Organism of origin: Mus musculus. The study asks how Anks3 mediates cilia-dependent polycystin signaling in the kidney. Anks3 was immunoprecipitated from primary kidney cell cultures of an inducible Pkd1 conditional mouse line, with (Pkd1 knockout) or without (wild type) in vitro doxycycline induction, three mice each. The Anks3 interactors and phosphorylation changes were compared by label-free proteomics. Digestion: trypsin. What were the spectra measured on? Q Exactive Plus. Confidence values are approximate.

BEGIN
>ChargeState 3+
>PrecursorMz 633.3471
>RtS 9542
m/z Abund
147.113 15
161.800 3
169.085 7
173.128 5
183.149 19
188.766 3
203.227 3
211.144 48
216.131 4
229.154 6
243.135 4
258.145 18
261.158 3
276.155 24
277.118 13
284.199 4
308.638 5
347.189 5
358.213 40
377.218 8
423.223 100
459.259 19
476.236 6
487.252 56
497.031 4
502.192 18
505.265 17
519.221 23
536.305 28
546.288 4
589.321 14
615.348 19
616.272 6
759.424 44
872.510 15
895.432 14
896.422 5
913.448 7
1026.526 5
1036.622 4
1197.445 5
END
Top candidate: PSGYNPPISILGILEAEK - 0.99
Mods: none; Precursor error: -0.1 ppm; Matched intensity: 34%; Order not shown by the fragments: P1-N5, P7-S9, G12-I13
Fragment assignments: y7 759.424, y2 276.155, b5 519.221, y2-H2O 258.145, b5-NH3 502.192, y8 872.510, y1 147.113, b9-H2O 895.432, y5 589.321, b9 913.448, y4 476.236, b6 616.272, b9-NH3 896.422, y3 347.189, b10 1026.526, int ILG 284.199